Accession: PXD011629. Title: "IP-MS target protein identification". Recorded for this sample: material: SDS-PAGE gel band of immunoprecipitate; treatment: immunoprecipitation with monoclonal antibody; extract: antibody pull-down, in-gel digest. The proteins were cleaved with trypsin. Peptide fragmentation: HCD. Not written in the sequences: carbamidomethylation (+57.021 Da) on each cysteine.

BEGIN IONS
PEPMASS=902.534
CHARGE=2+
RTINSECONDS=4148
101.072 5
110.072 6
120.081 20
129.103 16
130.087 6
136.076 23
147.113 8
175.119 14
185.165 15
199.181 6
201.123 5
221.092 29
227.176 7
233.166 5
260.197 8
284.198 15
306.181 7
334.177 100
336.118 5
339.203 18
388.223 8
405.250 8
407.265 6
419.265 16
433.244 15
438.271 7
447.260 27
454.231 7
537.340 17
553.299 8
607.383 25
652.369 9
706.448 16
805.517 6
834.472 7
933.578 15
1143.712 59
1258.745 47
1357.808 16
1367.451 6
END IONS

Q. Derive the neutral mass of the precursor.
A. 1803.053 Da, which is the difference m/z − 1.00728 multiplied by 2.

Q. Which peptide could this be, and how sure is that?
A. YGILVDPIQVVSLFLK 99%

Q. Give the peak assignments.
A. immonium Q 101.072; immonium F 120.081; y1-H2O 129.103; y1-NH3 130.087; immonium Y 136.076; y1 147.113; internal IL-CO 199.181; internal SL 201.123; b2 221.092; internal IL 227.176; y2 260.197; internal GIL 284.198; a3 306.181; b3 334.177; internal PIQ 339.203; y3 407.265; a4 419.265; internal PIQV 438.271; b4 447.260; internal DPIQ 454.231; internal PIQVV 537.340; y5 607.383; y6 706.448; y7 805.517; y8 933.578; y10 1143.712; y11 1258.745; y12 1357.808

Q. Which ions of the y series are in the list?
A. y1, y2, y3, y5, y6, y7, y8, y10, y11 and y12.

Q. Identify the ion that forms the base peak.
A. m/z 334.177 = b3; the first 3 residues (YGI), charge 1+.